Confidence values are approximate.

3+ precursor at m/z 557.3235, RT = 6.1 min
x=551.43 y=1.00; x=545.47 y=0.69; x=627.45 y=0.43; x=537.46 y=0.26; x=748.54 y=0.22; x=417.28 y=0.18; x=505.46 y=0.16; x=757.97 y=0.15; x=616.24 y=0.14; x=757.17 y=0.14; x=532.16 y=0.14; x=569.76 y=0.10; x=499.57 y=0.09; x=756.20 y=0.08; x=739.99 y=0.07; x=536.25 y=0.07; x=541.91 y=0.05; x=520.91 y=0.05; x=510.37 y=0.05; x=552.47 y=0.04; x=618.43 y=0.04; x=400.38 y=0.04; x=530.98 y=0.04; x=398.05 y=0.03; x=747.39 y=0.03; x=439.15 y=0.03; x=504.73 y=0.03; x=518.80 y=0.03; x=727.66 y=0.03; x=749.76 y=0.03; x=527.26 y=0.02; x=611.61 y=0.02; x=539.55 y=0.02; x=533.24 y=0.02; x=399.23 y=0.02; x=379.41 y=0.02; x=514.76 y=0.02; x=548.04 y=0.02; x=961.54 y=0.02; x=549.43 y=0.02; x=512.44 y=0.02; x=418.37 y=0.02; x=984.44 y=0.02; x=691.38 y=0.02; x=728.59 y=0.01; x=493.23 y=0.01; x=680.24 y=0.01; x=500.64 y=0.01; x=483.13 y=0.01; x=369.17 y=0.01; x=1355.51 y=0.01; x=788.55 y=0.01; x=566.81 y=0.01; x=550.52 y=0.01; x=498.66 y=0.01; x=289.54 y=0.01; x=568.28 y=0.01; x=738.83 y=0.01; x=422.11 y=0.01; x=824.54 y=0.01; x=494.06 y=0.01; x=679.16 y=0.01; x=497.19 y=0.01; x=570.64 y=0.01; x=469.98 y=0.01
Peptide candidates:
1) [TMT6plex]-K[TMT6plex]K[TMT6plex]GDDQNR + a sodium ion in place of a proton (+21.982 Da) (site open)	90%
Explained peaks:
m/z 417.28: y3
m/z 418.37: y3 isotope
m/z 499.57: b7^3+
m/z 532.16: y4
m/z 533.24: y4 isotope
m/z 551.43: p-18^3+
m/z 569.76: b4^2+
m/z 618.43: b5-18^2+
m/z 627.45: b5^2+
m/z 748.54: b7^2+

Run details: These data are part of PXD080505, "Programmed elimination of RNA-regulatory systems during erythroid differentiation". The study covers Homo sapiens and Mus musculus. The sample: material: sorted blood reticulocytes; method: TMT multiplexed, SPS-MS3 with FAIMS; fraction: BPRP fraction 12. The peptides come from proteins digested with trypsin. The spectra were recorded with CID fragmentation. Fragments were measured at unit resolution, so match them within 0.5 m/z.